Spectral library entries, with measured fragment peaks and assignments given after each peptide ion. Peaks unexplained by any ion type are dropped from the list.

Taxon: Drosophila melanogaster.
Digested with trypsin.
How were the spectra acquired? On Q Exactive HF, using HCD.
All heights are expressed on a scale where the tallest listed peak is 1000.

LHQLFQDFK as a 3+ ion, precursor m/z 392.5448
84.045 / 99 (Q-NH3 immonium)
84.081 / 112 (K-NH3 immonium)
86.097 / 258 (L/I immonium)
101.072 / 51 (Q immonium)
120.081 / 1000 (F immonium)
129.103 / 178 (y1-H2O)
130.087 / 48 (y1-NH3)
147.113 / 198 (y1)
244.092 / 39 (internal QD)
251.151 / 269 (b2)
266.124 / 33 (internal HQ)
294.182 / 289 (y2)
362.186 / 41 (b3-NH3)
379.209 / 395 (b3)
409.210 / 94 (y3)
464.298 / 32 (a4)
492.295 / 249 (b4)
519.258 / 74 (y4-H2O)
520.243 / 217 (y4-NH3)
537.271 / 77 (y4)
Match confidence: 0.99

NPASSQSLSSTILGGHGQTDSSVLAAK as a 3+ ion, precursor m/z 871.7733
184.108 / 216 (a2)
195.077 / 371 (b2-NH3)
200.140 / 111 (y2-H2O)
212.104 / 969 (b2)
218.150 / 271 (y2)
228.134 / 493 (internal LGG)
265.129 / 340 (b3-H2O)
266.114 / 502 (b3-NH3)
283.140 / 572 (b3)
289.187 / 417 (y3)
352.159 / 120 (b4-H2O)
353.144 / 286 (b4-NH3)
370.174 / 272 (b4)
402.273 / 218 (y4)
439.194 / 319 (b5-H2O)
654.283 / 147 (b7-H2O)
664.331 / 216 (y14++)
675.404 / 323 (y7)
801.410 / 430 (y25+++)
891.472 / 148 (y9)
914.973 / 770 (y19++)
971.513 / 603 (y20++)
1006.527 / 158 (y21-NH3++)
1015.032 / 990 (y21++)
1019.536 / 224 (y10)
1070.542 / 242 (y22-NH3++)
1076.554 / 604 (y11)
1113.570 / 208 (y23-H2O++)
1122.577 / 637 (y23++)
1166.093 / 1000 (y24++)
1201.604 / 365 (y25++)
1270.637 / 385 (y13)
1327.656 / 920 (y14)
1440.729 / 584 (y15)
Match confidence: 0.99

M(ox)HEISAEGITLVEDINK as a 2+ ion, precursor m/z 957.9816
221.104 / 408 (b2-CH4SO)
261.157 / 248 (y2)
285.101 / 933 (b2)
350.149 / 225 (b3-CH4SO)
414.143 / 1000 (b3)
489.268 / 272 (y4)
527.229 / 615 (b4)
599.784 / 200 (b11++)
618.318 / 241 (y5)
717.380 / 213 (y6)
931.510 / 285 (y8)
984.441 / 417 (b9)
1067.486 / 231 (b10-H2O)
1101.625 / 467 (y10)
1230.662 / 345 (y11)
1301.711 / 317 (y12)
1388.739 / 846 (y13)
1501.791 / 619 (y14)
1612.867 / 254 (y15-H2O)
1630.846 / 657 (y15)
Match confidence: 0.99

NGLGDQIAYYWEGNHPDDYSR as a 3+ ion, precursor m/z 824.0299
171.113 / 57 (internal GL)
172.072 / 500 (b2)
175.120 / 64 (y1)
207.114 / 37 (internal AY-CO)
214.156 / 39 (internal QI-CO)
235.107 / 41 (internal AY)
242.150 / 33 (internal QI)
244.093 / 93 (internal DQ)
251.102 / 26 (internal YS)
257.162 / 39 (a3)
262.152 / 44 (y2)
267.146 / 65 (b3-H2O)
268.129 / 134 (b3-NH3)
285.156 / 386 (b3)
301.115 / 156 (internal GDQ)
325.152 / 38 (b4-NH3)
348.192 / 49 (internal IAY)
398.172 / 58 (internal AYY)
406.187 / 29 (internal GNHP)
414.198 / 109 (internal LGDQ)
425.215 / 299 (y3)
439.193 / 51 (b5-H2O)
440.175 / 46 (b5-NH3)
522.236 / 34 (y4-H2O)
530.731 / 90 (y9++)
540.245 / 234 (y4)
567.258 / 39 (b6-H2O)
568.239 / 106 (b6-NH3)
585.256 / 51 (b6)
688.284 / 206 (y11++)
752.323 / 1000 (y6)
769.818 / 205 (y12++)
842.846 / 50 (y13-NH3++)
851.354 / 304 (y13++)
886.872 / 580 (y14++)
889.384 / 212 (y7)
934.904 / 45 (y15-NH3++)
943.409 / 201 (y15++)
998.443 / 48 (y16-H2O++)
1003.425 / 109 (y8)
1007.448 / 66 (y16++)
1060.447 / 445 (y9)
1093.468 / 275 (y18++)
1171.487 / 61 (y10-H2O)
1189.490 / 404 (y10)
1357.546 / 44 (y11-H2O)
1375.567 / 421 (y11)
1538.633 / 387 (y12)
1701.689 / 225 (y13)
1772.725 / 186 (y14)
Match confidence: 0.99

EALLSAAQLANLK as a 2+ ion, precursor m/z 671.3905
101.072 / 22 (Q immonium)
129.103 / 28 (y1-H2O)
147.113 / 64 (y1)
159.076 / 18 (internal SA)
173.093 / 158 (a2)
183.077 / 109 (b2-H2O)
183.113 / 23 (internal LS-H2O)
199.181 / 106 (internal LL-CO)
200.104 / 18 (internal AQ)
201.087 / 543 (b2)
201.122 / 31 (internal LS)
227.176 / 59 (internal LL)
260.198 / 45 (y2)
271.141 / 20 (internal AAQ)
296.160 / 133 (b3-H2O)
296.195 / 26 (internal LLS-H2O)
299.174 / 36 (internal LAN)
314.172 / 411 (b3)
314.210 / 46 (internal LLS)
357.214 / 40 (y3-NH3)
358.173 / 48 (internal SAAQ)
374.242 / 149 (y3)
384.227 / 25 (internal AAQL)
399.264 / 20 (a4)
409.245 / 43 (b4-H2O)
427.259 / 38 (b4)
445.277 / 192 (y4)
496.280 / 37 (b5-H2O)
558.363 / 137 (y5)
638.346 / 27 (b7-H2O)
669.395 / 41 (y6-NH3)
686.420 / 108 (y6)
757.458 / 332 (y7)
828.497 / 328 (y8)
898.504 / 59 (y9-NH3)
915.529 / 1000 (y9)
1028.612 / 351 (y10)
1141.697 / 65 (y11)
Match confidence: 0.99